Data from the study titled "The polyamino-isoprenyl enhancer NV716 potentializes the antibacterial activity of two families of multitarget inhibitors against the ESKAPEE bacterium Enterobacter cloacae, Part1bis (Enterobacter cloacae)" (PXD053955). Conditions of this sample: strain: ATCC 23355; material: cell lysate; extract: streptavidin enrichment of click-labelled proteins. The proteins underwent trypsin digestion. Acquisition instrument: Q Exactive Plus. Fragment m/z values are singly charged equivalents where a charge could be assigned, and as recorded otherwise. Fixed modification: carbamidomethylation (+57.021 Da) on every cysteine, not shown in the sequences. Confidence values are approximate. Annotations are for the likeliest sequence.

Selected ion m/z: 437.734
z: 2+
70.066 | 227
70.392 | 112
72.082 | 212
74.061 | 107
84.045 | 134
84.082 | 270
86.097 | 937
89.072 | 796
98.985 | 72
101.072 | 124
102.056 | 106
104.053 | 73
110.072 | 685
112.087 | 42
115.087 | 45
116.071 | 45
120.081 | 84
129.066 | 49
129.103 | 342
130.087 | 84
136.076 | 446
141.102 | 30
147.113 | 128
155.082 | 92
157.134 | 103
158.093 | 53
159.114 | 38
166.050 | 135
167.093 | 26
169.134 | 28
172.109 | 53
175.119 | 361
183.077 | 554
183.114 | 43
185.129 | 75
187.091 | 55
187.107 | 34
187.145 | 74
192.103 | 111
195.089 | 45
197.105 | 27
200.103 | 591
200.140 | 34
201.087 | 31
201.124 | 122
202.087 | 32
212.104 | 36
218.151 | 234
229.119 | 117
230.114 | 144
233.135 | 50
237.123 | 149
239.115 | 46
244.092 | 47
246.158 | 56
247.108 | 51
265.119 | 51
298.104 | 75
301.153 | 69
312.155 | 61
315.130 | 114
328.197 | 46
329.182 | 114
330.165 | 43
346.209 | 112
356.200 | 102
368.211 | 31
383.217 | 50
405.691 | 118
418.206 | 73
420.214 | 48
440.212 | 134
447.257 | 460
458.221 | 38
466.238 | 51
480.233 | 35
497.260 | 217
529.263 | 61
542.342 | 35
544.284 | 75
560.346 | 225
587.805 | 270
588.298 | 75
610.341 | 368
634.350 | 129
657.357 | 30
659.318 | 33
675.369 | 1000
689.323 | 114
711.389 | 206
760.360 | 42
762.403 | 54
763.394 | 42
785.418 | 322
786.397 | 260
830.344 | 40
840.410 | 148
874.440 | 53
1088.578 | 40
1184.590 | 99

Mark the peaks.
y6 (675.369) | immonium L/I (86.097) | b2 (200.103) | b2-NH3 (183.077) | y4 (447.257) | y1-H2O (129.103) | y7-H2O (785.418) | immonium K-NH3 (84.082) | y7-NH3 (786.397) | y2 (218.151) | y5 (560.346) | immonium Q-NH3 (84.045) | y1 (147.113) | immonium Q (101.072) | y2-NH3 (201.124) | b3 (315.130) | y3-NH3 (329.182) | y3 (346.209) | immonium T (74.061) | y1-NH3 (130.087) | b3-NH3 (298.104) | int(TQA) (301.153) | b5 (529.263) | int(DIT-H2O) (312.155) | a2 (172.109) | y3-H2O (328.197) | int(DIT) (330.165) | y2-H2O (200.140) | y6-H2O (657.357)

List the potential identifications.
AQDITQAK (99%)